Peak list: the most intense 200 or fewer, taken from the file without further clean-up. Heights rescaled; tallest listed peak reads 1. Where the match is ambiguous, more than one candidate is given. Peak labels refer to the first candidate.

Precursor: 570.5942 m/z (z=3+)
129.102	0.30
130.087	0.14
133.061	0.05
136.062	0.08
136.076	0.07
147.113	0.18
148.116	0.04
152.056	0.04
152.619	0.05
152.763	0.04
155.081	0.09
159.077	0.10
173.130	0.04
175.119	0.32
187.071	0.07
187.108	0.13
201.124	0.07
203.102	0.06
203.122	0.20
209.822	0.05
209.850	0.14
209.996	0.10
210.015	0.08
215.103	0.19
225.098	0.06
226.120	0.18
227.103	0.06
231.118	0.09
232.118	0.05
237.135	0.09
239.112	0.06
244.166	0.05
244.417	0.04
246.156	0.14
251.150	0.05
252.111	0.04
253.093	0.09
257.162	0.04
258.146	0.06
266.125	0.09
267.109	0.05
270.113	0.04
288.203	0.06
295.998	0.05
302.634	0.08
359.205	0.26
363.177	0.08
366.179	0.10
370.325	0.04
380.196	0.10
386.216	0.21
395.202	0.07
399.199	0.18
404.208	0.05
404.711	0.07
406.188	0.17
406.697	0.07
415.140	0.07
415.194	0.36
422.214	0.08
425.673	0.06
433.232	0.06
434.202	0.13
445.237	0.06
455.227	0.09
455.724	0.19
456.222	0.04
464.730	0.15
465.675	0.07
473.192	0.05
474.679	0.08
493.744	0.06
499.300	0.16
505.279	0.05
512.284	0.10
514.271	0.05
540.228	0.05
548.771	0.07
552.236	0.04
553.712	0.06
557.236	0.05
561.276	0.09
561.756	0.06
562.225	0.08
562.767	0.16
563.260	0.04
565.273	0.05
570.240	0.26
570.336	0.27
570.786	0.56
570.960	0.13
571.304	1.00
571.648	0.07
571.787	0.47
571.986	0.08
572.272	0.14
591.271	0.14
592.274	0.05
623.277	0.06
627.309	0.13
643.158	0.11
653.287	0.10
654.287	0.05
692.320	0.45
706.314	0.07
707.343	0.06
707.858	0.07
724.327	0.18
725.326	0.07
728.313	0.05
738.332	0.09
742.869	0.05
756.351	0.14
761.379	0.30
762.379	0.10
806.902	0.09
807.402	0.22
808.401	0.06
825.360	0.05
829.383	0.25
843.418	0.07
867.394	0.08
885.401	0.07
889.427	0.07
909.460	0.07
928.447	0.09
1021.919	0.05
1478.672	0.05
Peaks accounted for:
mz,ion
129.102,y1-H2O
130.087,y1-NH3
147.113,y1
148.116,y1 isotope
159.077,b2
258.146,b3
395.202,b4
399.199,y3
434.202,y7-H2O 2+
512.284,y4
627.309,y5
653.287,b6
654.287,b6 isotope
706.314,b7-H2O
724.327,b7
725.326,b7 isotope
738.332,y6-H2O
756.351,y6
867.394,y7-H2O
885.401,y7
Interpretation: TGVHEEATEEDIHDK (near certain, 99%)
Elemental formula: C70H108N20O30; Calculated mass: 1708.7540 Da; Mass error: +3.9 ppm; Matched intensity: 16%; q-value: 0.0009; Source protein: RNA-binding protein 8A (RBM8A, Q9Y5S9); Protein positions: 78-92; Precursor neutral mass: 1708.761 Da; Cleavage: one end was not made by the enzyme

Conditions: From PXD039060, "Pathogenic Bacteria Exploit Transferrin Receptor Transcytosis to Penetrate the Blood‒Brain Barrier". The material is from Homo sapiens. Experimental condition: strain: HBMEC (human brain microvascular endothelial cells). Enzymatic digestion was performed using trypsin. Instrument: Q Exactive HF, HCD.